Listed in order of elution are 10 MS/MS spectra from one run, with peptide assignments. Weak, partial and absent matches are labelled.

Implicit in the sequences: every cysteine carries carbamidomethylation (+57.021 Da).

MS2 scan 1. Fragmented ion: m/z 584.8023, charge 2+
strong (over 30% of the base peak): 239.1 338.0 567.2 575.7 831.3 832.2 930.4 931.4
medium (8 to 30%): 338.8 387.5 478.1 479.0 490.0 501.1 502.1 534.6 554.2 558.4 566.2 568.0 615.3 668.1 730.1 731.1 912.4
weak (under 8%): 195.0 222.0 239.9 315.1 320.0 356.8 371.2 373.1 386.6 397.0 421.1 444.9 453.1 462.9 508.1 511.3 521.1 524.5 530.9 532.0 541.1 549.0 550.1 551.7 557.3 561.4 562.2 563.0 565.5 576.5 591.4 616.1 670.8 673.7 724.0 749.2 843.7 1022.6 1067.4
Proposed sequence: THVTN[Deamidated]NPGTVK
ID confidence: high
Other contenders: none close
Molecular formula: C49H81N15O18
Bonds covered: 6 of 10
Order not shown by the fragments: P7-K11
Fragment annotation: y5+ 501.1, y6+ 615.3, y7+ 730.1, y8+ 831.3, y9+ 930.4, y10+ 1067.4, y10++ 534.6, b2+ 239.1, b3+ 338.0, b5+ 554.2, b6+ 668.1, y9-H2O+ 912.4, b3-H2O+ 320.0, b4-H2O+ 421.1, precursor-H2O++ 575.7, y6+ iso1 616.1, y8+ iso1 832.2, y9+ iso1 931.4

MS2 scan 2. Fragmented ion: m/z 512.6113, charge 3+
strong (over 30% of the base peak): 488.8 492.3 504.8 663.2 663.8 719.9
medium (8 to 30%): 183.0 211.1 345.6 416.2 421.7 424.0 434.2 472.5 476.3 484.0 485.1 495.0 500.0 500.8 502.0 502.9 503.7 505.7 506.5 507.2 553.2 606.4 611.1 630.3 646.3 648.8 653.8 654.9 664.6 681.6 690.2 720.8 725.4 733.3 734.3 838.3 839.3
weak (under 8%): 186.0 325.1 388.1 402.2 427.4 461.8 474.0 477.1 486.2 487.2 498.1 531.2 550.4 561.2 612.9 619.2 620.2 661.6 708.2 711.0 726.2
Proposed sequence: PLNIDHLSDDKLR
ID confidence: high
Other contenders: none close
Molecular formula: C66H110N20O22
Bonds covered: 10 of 12
Order not shown by the fragments: I4-D5, K11-L12
Fragment annotation: y3+ 416.2, y4+ 531.2, y5+ 646.3, y6+ 733.3, y7++ 424.0, y8++ 492.3, y10++ 606.4, y11++ 663.2, y12++ 719.9, b2+ 211.1, b3+ 325.1, b5+ 553.2, b6+ 690.2, b6++ 345.6, b7++ 402.2, b12++ 681.6, a2+ 183.0, y6+ iso1 734.3

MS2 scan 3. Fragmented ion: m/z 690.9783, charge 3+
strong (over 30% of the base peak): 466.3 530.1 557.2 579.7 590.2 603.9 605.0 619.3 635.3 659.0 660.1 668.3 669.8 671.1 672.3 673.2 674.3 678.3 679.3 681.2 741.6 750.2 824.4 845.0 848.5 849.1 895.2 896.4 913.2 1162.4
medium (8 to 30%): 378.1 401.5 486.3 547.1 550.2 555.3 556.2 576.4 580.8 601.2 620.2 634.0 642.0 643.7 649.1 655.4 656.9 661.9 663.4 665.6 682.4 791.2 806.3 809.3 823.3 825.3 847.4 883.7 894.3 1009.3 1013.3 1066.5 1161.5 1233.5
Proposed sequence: RFVFHN[Deamidated]EQVYCPDCAK
ID confidence: fairly high
Other contenders: none close
Molecular formula: C91H131N25O27S2
Bonds covered: 9 of 15
Order not shown by the fragments: R1-V3, H5-N6, P12-D13, C14-K16
Fragment annotation: y3+ 378.1, y5+ 590.2, y6+ 750.2, y7+ 913.2, y10++ 635.3, y13+++ 557.2, b4+ 550.2, b7++ 466.3, b8++ 530.1, b9++ 579.7, b11++ 741.6, b13++ 847.4

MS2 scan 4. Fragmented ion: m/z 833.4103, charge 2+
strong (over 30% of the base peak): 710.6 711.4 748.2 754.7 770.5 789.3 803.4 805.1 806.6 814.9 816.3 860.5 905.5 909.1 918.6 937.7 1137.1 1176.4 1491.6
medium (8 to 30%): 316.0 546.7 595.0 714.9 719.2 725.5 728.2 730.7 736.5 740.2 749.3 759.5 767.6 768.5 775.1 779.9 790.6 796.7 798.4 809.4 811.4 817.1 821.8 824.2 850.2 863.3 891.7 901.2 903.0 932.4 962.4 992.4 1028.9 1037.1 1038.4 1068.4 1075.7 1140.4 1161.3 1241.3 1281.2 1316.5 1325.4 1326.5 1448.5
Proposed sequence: RIGIFSEN[Deamidated]EEVTDR
ID confidence: low
Other contenders: none close
Fragment annotation: y6+ 748.2, y7+ 863.3, y8+ 992.4, b7+ 803.4, b8+ 918.6, b10+ 1176.4, b13+ 1491.6, precursor-H2O++ 824.2, y6+ iso1 749.3

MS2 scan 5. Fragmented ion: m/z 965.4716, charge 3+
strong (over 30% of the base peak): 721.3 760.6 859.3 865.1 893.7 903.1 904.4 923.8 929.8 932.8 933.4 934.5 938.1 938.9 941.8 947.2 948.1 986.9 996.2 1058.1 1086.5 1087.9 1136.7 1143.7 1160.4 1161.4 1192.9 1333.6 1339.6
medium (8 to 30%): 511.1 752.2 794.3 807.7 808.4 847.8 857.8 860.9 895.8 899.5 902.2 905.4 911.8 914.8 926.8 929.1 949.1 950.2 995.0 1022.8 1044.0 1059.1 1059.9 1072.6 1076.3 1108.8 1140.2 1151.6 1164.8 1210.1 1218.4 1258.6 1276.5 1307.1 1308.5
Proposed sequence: GPARPSLPGAPPDEVYLSDS[Phospho]PAEPAPVK
ID confidence: medium
Other contenders: GPARPSLPGAPPDEVYLS[Phospho]DSPAEPAPVK [very low]
Positional isomers that this scan does not fully resolve.
Fragment annotation for the first candidate: y5+ 511.1, y8+ 808.4, y18++ 996.2, y20++ 1059.9, y21++ 1108.8, b10+ 904.4, b15++ 721.3, b17++ 859.3, b18++ 903.1, b23++ 1192.9, y10-H2O+ 1072.6, b20-H3PO4++ 995.0, b23-H3PO4++ 1143.7, b20++ or b21-H3PO4++ 1044.0, b26-H3PO4++ or b25++ 1276.5, precursor-H3PO4+++ 932.8, b10+ iso1 905.4

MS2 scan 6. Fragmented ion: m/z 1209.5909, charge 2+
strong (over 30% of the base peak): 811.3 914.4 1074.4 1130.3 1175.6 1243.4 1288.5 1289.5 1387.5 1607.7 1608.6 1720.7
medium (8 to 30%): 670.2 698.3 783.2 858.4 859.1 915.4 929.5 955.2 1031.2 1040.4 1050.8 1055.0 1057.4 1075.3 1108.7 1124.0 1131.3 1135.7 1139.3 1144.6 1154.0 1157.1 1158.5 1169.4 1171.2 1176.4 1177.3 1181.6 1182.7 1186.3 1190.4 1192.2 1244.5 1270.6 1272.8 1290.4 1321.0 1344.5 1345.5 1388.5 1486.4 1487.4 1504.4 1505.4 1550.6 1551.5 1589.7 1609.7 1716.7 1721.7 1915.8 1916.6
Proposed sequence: MWNEHLGYVLTCPSNLGTGLR
ID confidence: high
Other contenders: none close
Molecular formula: C106H164N30O31S2
Bonds covered: 11 of 20
Order not shown by the fragments: M1-W2, N3-E4, P13-L16, G17-R21
Fragment annotation: y9+ 914.4, y10+ 1074.4, y11+ 1175.6, y12+ 1288.5, y13+ 1387.5, y14+ 1550.6, y15+ 1607.7, y16+ 1720.7, y17++ 929.5, y19++ 1050.8, b5+ 698.3, b6+ 811.3, b8+ 1031.2, b9+ 1130.3, b10+ 1243.4, b11+ 1344.5, b12+ 1504.4, b16+ 1915.8, y11-NH3+ 1158.5, y12-H2O+ 1270.6, y15-H2O+ 1589.7, b12-H2O+ 1486.4, b12-NH3+ 1487.4, a5+ 670.2, a6+ 783.2, y9+ iso1 915.4, y10+ iso1 1075.3, b9+ iso1 1131.3, y11+ iso1 1176.4, b10+ iso1 1244.5, y12+ iso1 1289.5, y13+ iso1 1388.5, b12+ iso1 1505.4, y14+ iso1 1551.5, y15+ iso1 1608.6, y16+ iso1 1721.7, b16+ iso1 1916.6

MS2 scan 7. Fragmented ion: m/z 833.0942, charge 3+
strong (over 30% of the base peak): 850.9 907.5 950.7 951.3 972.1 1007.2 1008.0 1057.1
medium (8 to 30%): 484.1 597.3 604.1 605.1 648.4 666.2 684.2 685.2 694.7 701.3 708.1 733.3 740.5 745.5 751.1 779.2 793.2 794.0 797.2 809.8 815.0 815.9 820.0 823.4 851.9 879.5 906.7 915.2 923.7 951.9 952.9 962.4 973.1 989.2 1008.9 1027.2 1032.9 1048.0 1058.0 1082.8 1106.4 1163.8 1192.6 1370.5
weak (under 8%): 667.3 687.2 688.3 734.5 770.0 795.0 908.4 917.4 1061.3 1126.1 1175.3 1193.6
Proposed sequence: IGDVVLSIDGISAQGMTHLEAQN[Deamidated]K
ID confidence: low
Other contenders: IGDVVLSIDGISAQGMTHLEAQ[Deamidated]NK [very low]; IGDVVLSIDGISAQ[Deamidated]GMTHLEAQNK [very low]
Positional isomers that this scan does not fully resolve.
Fragment annotation for the first candidate: y15++ 793.2, y16++ 850.9, y17++ 907.5, y18++ 950.7, y19++ 1007.2, y20++ 1057.1, y21++ 1106.4, y23++ 1192.6, b5+ 484.1, b6+ 597.3, b7+ 684.2, b8+ 797.2, y7-NH3+ 823.4, b16-H2O++ 770.0, b7-H2O+ or y19-H2O+++ 666.2, b14++ or y6-H2O+ 685.2, b16++ or b8-H2O+ 779.2

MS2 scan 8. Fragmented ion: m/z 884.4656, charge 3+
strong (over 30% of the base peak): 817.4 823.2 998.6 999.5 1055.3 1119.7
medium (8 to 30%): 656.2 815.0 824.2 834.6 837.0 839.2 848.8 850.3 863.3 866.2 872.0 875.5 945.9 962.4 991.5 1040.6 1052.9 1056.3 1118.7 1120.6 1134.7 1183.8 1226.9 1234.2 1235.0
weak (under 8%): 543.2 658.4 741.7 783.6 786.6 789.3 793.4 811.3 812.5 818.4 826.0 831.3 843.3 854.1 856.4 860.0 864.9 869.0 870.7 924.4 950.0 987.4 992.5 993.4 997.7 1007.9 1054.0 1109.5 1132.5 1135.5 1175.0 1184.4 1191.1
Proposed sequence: AITQELPSLLGSIGLGKN[Deamidated]PGAPNCDK
ID confidence: very low
Other contenders: AITQELPSLLGSIGLGKNPGAPN[Deamidated]CDK [very low]
Positional isomers that this scan does not fully resolve.
Fragment annotation for the first candidate: y16++ 793.4, y17++ 850.3, y19++ 950.0, y20++ 998.6, y21++ 1055.3, y22++ 1119.7, y23++ 1183.8, y24++ 1234.2, y24+++ 823.2, b5+ 543.2, b19++ 945.9

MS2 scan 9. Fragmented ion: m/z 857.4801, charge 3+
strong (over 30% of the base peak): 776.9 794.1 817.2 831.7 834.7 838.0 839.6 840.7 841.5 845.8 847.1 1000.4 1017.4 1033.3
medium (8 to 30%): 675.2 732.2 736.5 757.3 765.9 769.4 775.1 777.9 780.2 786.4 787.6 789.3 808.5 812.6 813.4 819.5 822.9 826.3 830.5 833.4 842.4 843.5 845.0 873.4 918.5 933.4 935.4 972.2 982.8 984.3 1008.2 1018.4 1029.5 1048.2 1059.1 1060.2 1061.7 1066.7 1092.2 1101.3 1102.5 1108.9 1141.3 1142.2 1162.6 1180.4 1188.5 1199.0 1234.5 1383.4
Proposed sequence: none found

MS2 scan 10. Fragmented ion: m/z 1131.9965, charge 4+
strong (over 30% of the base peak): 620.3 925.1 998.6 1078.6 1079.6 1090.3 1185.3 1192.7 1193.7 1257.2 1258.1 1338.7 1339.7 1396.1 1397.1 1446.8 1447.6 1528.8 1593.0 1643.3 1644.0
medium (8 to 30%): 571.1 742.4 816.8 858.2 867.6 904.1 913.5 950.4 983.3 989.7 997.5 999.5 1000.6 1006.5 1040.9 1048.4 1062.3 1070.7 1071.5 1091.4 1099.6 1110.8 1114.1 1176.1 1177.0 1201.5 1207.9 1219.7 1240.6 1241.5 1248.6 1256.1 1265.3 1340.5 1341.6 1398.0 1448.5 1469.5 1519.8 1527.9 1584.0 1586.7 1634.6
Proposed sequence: TMGHQWYWSYEYTDYEDLCFDSYMIPTNDLKPGELR selected as M+1
ID confidence: fairly high
Other contenders: none close
Molecular formula: C205H283N47O64S3
Bonds covered: 12 of 35
Order not shown by the fragments: T1-Y7, S9-Y10, T13-Y15, D17-L18, F20-Y23, P26-R36
Fragment annotation: y11++ 620.3, y13++ 742.4, y17++ 998.6, y18++ 1078.6, y20++ 1192.7, y21++ 1257.2, y24++ 1446.8, y26++ 1593.0, y29+++ 1207.9, b8+ 1090.3, b11+ 1469.5, b12++ 816.8, b15++ 1006.5, b18++ 1185.3, b19++ 1265.3, b24++ 1586.7, b25++ 1643.3, b18-H2O++ 1176.1, b13++ or y15++ 867.6, b14++ or y16++ 925.1, b19-H2O++ or y30-H2O+++ 1256.1, y22++ or b20++ 1338.7, y23++ or b21++ 1396.1, b8+ iso1 1091.4

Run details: Peptides were generated by digestion with trypsin. Acquired with CID fragmentation. Fragments were measured at unit resolution, so match them within 0.5 m/z.